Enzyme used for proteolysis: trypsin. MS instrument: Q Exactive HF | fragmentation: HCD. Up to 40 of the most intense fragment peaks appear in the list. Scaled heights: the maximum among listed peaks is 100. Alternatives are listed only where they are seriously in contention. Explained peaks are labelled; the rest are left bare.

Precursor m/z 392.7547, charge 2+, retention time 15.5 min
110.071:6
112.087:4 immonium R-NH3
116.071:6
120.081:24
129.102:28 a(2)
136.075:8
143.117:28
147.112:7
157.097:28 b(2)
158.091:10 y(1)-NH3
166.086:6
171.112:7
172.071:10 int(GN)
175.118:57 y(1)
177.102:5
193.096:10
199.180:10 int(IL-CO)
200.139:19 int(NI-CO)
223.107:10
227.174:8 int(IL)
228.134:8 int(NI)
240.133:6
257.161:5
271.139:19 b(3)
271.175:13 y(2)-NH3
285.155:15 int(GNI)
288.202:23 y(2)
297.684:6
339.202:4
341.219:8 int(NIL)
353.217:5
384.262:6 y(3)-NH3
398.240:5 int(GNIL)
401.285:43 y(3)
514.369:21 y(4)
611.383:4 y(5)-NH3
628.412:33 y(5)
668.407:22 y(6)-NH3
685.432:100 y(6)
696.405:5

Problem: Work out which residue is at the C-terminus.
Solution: R = arginine.

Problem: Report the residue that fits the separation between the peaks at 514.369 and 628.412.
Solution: Observed 114.043, residue mass 114.043, matched to asparagine (N).

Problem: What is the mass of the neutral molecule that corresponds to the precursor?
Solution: Result 783.495 Da; calc: (m/z − 1.00728) × 2.

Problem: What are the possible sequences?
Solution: VGNILLR, probability 99%